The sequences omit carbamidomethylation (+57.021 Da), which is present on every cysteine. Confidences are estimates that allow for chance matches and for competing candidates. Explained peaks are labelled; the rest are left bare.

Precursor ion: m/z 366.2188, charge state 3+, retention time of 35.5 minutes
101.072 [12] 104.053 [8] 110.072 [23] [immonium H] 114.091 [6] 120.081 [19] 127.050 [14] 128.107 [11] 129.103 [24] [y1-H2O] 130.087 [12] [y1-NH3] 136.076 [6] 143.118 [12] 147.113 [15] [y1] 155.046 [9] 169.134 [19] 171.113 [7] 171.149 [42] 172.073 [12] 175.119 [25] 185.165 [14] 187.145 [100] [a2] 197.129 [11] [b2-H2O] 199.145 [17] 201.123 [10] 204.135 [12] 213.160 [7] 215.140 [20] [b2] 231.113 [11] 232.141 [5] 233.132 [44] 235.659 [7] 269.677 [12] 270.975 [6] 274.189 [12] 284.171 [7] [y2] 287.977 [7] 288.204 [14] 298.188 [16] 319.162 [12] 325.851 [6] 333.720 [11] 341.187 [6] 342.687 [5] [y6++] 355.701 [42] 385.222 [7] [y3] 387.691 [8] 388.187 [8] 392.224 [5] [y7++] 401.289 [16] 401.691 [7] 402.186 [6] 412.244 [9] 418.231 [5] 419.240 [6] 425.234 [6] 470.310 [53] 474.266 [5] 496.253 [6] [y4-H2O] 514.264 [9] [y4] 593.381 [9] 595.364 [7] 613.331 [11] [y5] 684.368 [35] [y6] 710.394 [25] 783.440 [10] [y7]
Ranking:
1. TIVVAVETHK, probability 0.99
Monoisotopic mass: 1095.6288 Da | Precursor error: +5.2 ppm | Matched intensity: 32% | Cleavages seen: 8 of 9 | From protein: Small ribosomal subunit protein uS17 (rpsQ, A0ABT6T992) | Location: 22-31 | Order taken from the database: T1-I2

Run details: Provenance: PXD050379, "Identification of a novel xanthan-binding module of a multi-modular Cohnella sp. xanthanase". The sample originates from Cohnella sp. The sample: strain: 56 VKM B-36720; genome: JAZDQE000000000; material: culture supernatant (secretome); extract: in-gel tryptic digest. Digested with trypsin. The peptide ions were fragmented by HCD; the mass spectrometer was Q Exactive HF.